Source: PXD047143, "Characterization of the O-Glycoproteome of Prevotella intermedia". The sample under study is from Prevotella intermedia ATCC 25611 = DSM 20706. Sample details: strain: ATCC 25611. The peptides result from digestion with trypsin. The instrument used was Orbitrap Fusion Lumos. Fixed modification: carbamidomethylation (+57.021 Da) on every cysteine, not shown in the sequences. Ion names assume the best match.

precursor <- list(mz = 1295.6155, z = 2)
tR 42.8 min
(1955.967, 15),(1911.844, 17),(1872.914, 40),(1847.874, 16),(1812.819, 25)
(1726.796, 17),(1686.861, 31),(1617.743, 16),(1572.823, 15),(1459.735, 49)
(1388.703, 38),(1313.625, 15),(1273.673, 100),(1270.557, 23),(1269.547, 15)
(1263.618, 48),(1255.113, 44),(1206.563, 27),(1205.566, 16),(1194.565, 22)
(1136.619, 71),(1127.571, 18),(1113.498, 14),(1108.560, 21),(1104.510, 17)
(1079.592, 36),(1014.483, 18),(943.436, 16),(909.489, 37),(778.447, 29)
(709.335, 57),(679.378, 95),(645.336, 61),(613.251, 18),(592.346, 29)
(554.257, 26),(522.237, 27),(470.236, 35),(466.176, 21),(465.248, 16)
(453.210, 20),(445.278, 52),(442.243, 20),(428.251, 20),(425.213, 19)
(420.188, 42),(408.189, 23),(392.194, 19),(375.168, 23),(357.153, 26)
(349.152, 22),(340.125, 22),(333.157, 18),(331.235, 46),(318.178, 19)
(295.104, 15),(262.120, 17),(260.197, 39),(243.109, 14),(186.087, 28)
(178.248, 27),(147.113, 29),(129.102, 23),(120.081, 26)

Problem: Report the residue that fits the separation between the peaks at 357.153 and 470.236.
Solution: Taking the difference yields 113.083, in agreement with leucine or isoleucine (L/I), residue mass 113.084.

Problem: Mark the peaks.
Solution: {"147.11": "y1 +K", "260.20": "y2 +L", "331.24": "y3 +A", "445.28": "y4 +N", "592.35": "y5 +F", "679.38": "y6 +S", "778.45": "y7 +V", "909.49": "y8 +M", "1079.59": "y10 +GL", "1136.62": "y11 +G", "1273.67": "y12 +H", "1388.70": "y13 +D", "1459.74": "y14 +A", "1572.82": "y15 +L", "1686.86": "y16 +N", "1872.91": "y18 +GE", "186.09": "b2 +AN", "243.11": "b3 +G", "357.15": "b4 +N", "470.24": "b5 +L", "1812.82": "b18", "129.10": "y1-H2O", "428.25": "y4-NH3", "1955.97": "y19-CH4SO", "1194.57": "y23-NH3 2+", "340.13": "b4-NH3", "453.21": "b5-NH3", "554.26": "b6-NH3", "1113.50": "b11-H2O", "1847.87": "b19-CH4SO", "442.24": "a5", "1263.62": "prec-CH4SO 2+", "262.12": "FN internal", "333.16": "FNA internal", "349.15": "SFN internal", "420.19": "SFNA internal", "120.08": "imm F"}

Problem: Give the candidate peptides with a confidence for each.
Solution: ANGNLTM(+15.99)GENLADHGGLMVSFNALK, probability 0.90

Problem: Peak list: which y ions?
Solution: y1, y2, y3, y4, y5, y6, y7, y8, y10, y11, y12, y13, y14, y15, y16 and y18.

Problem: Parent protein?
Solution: Peptidase M13 (CTM53_01135, A0AAJ3RQY7), residues 568 to 592; the same sequence is also encoded elsewhere (other genes: 12).

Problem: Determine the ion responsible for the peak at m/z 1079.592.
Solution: The peak at m/z 1079.592 comes from y10, that is, the last 10 residues (GLMVSFNALK), charge 1+.